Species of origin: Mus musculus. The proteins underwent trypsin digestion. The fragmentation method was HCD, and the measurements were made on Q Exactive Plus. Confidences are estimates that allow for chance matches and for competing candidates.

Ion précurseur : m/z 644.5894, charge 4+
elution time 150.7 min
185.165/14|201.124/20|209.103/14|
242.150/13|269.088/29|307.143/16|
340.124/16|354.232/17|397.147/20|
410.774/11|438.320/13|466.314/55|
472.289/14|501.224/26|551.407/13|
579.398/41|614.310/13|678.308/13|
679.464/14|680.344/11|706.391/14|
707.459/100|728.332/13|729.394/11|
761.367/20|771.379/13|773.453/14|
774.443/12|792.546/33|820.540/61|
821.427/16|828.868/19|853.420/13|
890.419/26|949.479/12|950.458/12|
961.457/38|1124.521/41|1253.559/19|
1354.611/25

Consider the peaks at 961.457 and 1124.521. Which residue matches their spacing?
Difference 163.064, in line with tyrosine (Y) (residue mass 163.063).

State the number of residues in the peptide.
A total of 21 residues.

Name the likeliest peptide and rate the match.
RPLVLQLVNSTTEYAEFLH[Carbamidomethyl]C[Carbamidomethyl]K
P(correct): 0.90

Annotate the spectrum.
{"internal LQ": 242.15, "y2": 307.14, "b6++": 354.23, "b7++": 410.77, "a4": 438.32, "b4": 466.31, "y3": 501.22, "a5": 551.41, "b5": 579.40, "y4": 614.31, "a6": 679.46, "b6": 707.46, "y11++": 728.33, "a7": 792.55, "b7": 820.54, "y13++": 828.87, "y6": 890.42, "y7": 961.46, "y8": 1124.52, "y9": 1253.56, "y10": 1354.61}

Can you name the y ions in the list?
y2, y3, y4, y6, y7, y8, y9, y10, y11 and y13.